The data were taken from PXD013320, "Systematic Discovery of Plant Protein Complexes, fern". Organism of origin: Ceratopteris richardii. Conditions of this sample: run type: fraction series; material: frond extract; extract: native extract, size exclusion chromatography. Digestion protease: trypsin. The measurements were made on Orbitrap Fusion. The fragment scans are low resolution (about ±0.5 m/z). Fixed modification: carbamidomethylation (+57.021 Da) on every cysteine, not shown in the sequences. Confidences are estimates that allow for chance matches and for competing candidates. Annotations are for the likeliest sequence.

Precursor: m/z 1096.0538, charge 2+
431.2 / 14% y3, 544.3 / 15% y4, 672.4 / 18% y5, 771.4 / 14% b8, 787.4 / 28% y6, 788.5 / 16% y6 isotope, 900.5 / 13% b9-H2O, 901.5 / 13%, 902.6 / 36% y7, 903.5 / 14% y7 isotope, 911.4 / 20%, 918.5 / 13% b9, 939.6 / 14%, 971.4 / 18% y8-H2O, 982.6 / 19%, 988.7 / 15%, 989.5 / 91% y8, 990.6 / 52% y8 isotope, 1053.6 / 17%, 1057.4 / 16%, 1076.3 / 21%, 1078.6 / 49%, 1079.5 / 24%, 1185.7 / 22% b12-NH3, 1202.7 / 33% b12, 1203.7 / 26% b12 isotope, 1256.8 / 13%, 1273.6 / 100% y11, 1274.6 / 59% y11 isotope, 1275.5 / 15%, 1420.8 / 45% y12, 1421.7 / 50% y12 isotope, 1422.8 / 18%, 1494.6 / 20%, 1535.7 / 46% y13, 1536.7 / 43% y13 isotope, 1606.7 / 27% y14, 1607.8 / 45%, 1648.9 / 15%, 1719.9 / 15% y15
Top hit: TLGVTLADFGNLSDDQLQQR
Match confidence: almost certain
Lower-ranked matches: none
Modified residues: none
Mass error: +0.6 ppm
Share of listed intensity explained: 71%
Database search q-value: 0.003
From protein: Cytosol aminopeptidase domain-containing protein (KP509_25G052500, A0A8T2RS95)
Protein's organism: Ceratopteris richardii
Precursor neutral mass: 2190.093 Da
Cleavage: one end was not made by the enzyme
Order not shown by the fragments: T1-T5, G10-L12, Q18-R20